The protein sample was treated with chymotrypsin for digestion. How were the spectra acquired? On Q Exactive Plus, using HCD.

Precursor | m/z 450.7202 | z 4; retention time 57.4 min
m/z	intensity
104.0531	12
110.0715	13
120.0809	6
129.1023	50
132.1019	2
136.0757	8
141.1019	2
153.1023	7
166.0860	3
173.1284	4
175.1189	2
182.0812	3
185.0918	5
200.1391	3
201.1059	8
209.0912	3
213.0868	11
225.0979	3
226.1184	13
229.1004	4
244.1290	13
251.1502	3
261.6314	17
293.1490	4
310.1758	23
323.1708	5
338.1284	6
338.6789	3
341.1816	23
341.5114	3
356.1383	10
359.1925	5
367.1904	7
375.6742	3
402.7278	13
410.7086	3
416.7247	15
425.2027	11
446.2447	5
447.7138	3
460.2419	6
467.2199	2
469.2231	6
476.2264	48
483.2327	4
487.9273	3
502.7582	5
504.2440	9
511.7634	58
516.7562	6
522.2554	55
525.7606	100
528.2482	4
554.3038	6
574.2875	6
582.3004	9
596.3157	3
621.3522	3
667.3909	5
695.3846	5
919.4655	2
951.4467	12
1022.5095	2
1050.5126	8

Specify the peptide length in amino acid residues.
The peptide has 16 residues.

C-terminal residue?
Tyrosine, symbol Y.

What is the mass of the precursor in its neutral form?
Result 1798.852 Da; calc: (m/z − 1.00728) × 4.

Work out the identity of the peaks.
[(182.08, "y(1)"), (310.18, "y(2)"), (425.20, "y(3)"), (522.26, "y(4)"), (261.63, "y(4)^2"), (375.67, "y(6)^2"), (356.14, "b(3)"), (469.22, "b(4)"), (447.71, "b(8)^2"), (951.45, "b(9)"), (476.23, "b(9)^2"), (1050.51, "b(10)"), (525.76, "b(10)^2"), (574.29, "b(11)^2"), (293.15, "y(2)-NH3"), (504.24, "y(4)-H2O"), (338.13, "b(3)-H2O"), (467.22, "b(9)-H2O^2"), (516.76, "b(10)-H2O^2"), (185.09, "PD-CO internal"), (201.11, "PM-CO internal"), (213.09, "PD internal"), (225.10, "SH internal"), (229.10, "PM internal"), (244.13, "DK internal"), (251.15, "HL internal"), (341.18, "PDK internal"), (104.05, "M immonium"), (110.07, "H immonium"), (136.08, "Y immonium")]

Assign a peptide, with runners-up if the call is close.
MSHLGRPDGVPMPDKY
Confidence in the match: almost certain
Other possibilities: none found

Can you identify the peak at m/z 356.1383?
Assignment for m/z 356.1383: b(3), i.e. the first 3 residues (MSH), charge 1+.

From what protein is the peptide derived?
Phosphoglycerate kinase 1 (PGK1, P00558), residues 61 to 76 (shared; other genes: 1).

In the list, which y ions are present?
y1, y2, y3, y4 and y6.